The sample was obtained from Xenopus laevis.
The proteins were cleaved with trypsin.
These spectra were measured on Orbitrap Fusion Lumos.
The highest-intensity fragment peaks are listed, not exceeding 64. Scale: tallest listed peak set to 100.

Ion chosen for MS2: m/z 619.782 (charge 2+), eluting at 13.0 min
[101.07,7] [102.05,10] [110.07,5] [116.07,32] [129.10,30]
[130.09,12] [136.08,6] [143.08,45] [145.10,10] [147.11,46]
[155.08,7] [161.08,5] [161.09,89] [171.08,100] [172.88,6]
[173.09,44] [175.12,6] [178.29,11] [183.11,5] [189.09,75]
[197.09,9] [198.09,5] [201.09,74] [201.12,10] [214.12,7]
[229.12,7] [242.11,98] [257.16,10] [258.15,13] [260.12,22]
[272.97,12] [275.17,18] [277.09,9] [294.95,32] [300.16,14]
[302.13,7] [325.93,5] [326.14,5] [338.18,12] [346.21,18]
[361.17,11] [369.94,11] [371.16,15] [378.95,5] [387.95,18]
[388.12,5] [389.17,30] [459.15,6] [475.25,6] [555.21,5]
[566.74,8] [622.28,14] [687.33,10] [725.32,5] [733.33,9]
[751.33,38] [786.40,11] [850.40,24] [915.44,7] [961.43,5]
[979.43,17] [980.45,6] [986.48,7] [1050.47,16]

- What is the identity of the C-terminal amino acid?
  K (lysine).

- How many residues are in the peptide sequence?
  11 amino acid residues.

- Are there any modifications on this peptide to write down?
  Yes. To be listed: oxidation on M7.

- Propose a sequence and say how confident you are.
  STAEVEM[Oxidation]EAQK (prob. 99%)

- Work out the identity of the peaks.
  101.07 -> immonium Q, 102.05 -> immonium E, 129.10 -> y1-H2O, 130.09 -> y1-NH3, 145.10 -> TA-CO internal, 147.11 -> y1, 155.08 -> TA-H2O internal, 161.09 -> a2, 171.08 -> b2-H2O, 173.09 -> TA internal, 189.09 -> b2, 201.09 -> AE internal, 201.12 -> EV-CO internal, 229.12 -> EV internal, 242.11 -> b3-H2O, 257.16 -> y2-H2O, 258.15 -> y2-NH3, 260.12 -> b3, 275.17 -> y2, 277.09 -> EM[Oxidation] internal, 300.16 -> AEV internal, 302.13 -> TAE internal, 346.21 -> y3, 361.17 -> a4, 371.16 -> b4-H2O, 389.17 -> b4, 475.25 -> y4, 622.28 -> y5, 687.33 -> y6-CH4SO, 733.33 -> y6-H2O, 751.33 -> y6, 786.40 -> y7-CH4SO, 850.40 -> y7, 915.44 -> y8-CH4SO, 961.43 -> y8-H2O, 979.43 -> y8, 986.48 -> y9-CH4SO, 1050.47 -> y9